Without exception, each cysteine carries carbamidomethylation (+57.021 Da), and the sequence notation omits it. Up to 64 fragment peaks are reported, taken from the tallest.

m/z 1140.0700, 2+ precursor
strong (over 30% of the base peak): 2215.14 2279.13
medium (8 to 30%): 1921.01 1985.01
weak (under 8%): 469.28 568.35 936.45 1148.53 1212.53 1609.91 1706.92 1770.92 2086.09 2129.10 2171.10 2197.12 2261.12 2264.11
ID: IAVNAVLTVADM(ox)ERRDVDFE (probable)
Chemical formula: C97H159N27O34S | Calculated mass: 2278.1263 Da | Mass error: -0.4 ppm | Intensity explained: 48% | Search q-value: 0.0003 | Source protein: T-complex protein 1 subunit epsilon (CCT5, P48643) | Protein positions: 188-207 | Species: Homo sapiens | Precursor neutral mass: 2278.125 Da | Residues the ladder does not order: I1-A5, L7-D11, M12-E13, R14-D16, V17-D18, F19-E20
Peak assignments: {"2279.13": "parent", "1921.01": "b18-64", "1985.01": "b18", "1148.53": "y9-64", "1706.92": "b16-64", "1212.53": "y9", "1770.92": "b16", "936.45": "y7", "568.35": "b6", "469.28": "b5"}

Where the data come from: Organism: Homo sapiens. Experimental condition: strain: HEK 293T cells (expression host); material: purified recombinant Sgk3 protein; extract: GluC digest. The peptides result from digestion with Glu-C. Spectrometer: Q Exactive. Charge deconvolution was applied to those fragments whose charge was readable.